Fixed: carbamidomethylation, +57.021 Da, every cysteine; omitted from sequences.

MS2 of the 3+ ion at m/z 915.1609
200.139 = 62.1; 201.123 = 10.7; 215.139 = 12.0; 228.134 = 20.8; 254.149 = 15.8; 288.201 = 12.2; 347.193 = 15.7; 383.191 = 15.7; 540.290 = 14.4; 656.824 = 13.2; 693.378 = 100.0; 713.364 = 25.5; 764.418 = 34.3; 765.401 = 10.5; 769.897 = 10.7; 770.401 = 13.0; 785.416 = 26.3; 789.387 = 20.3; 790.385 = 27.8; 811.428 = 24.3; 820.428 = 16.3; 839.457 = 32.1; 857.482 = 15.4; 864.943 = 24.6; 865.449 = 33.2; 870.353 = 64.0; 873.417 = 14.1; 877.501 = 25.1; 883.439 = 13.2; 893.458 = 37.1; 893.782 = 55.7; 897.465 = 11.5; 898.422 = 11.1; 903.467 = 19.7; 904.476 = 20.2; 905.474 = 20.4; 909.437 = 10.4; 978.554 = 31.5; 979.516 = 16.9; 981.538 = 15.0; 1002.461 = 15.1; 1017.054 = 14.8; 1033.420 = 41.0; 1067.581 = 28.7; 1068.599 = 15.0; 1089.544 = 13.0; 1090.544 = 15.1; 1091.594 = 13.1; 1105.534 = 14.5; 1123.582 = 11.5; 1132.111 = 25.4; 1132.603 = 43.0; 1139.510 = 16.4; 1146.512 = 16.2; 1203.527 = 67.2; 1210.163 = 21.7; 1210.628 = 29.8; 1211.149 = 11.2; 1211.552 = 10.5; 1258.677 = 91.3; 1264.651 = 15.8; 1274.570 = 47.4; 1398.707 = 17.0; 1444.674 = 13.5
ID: NLPGVETACVDRLNLLTLAPGGHIGR 0.90
Mass error: +0.3 ppm | Backbone bonds with an ion: 12 of 25 | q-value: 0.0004 | From protein: Large ribosomal subunit protein uL4 C-terminal domain-containing protein (Esi_0454_0002, D7G1N6) | Organism: Ectocarpus siliculosus
Explained peaks:
  693.378 y7
  1258.677 y24(2+)
  200.139 a2
  1132.603 y21(2+)+i
  764.418 y8
  839.457 y24(3+)
  978.554 y10
  1067.581 y20(2+)
  713.364 b13(2+)
  1132.111 y21(2+)
  877.501 y9
  1210.163 y23(2+)
  228.134 b2
  1139.510 b11-NH3
  254.149 int(PGV)
  383.191 int(PGVE)
  347.193 y7(2+)
  981.538 y18(2+)
  1017.054 y19(2+)
  656.824 b12(2+)
  1123.582 y21-NH3(2+)

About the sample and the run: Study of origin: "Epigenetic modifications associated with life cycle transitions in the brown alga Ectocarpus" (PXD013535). Material from Ectocarpus siliculosus was analysed. Sample details: strain: Ec32; material: histones from isolated nuclei; extract: acid-extracted histones, SDS-PAGE gel band, protease digest. The digesting enzyme was trypsin. Setup: Q Exactive HF-X, HCD.